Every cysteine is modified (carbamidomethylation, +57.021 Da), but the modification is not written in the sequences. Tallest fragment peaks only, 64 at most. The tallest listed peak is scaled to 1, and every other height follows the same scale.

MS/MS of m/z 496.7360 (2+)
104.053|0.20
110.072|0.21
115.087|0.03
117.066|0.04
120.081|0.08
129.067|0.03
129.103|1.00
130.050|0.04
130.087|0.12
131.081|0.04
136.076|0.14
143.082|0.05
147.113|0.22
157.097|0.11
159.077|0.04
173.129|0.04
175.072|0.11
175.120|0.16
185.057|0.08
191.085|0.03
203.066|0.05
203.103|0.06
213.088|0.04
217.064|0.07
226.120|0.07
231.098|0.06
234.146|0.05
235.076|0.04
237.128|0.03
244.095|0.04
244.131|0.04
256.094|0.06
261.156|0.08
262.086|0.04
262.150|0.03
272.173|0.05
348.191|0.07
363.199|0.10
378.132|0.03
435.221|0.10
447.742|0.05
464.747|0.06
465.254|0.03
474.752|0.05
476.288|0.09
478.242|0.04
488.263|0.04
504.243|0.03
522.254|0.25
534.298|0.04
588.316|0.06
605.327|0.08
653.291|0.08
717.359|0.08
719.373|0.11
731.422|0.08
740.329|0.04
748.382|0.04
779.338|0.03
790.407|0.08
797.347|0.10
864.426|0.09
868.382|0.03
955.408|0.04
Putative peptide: DSANEITSR, high
Calculated mass: 991.4571 Da
Mass error: +0.4 ppm
Intensity explained: 17%
Bond coverage: 7 of 8
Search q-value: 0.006
Species: Bombyx mori
Measured neutral mass: 991.457 Da
Order not shown by the fragments: D1-S2
Annotated peaks:
175.072 a(2)
175.120 y(1)
185.057 b(2)-18
203.066 b(2)
256.094 b(3)-18
262.150 y(2)
363.199 y(3)
476.288 y(4)
605.327 y(5)
719.373 y(6)
790.407 y(7)

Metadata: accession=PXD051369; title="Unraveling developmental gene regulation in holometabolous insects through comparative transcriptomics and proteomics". The sample was taken from Bombyx mori. Conditions of this sample: material: whole animal; time: pupa, day 3 post-pupation; stage: pupa. The proteins were cleaved with trypsin. Precursors were fragmented using HCD; instrument: Orbitrap Exploris 480.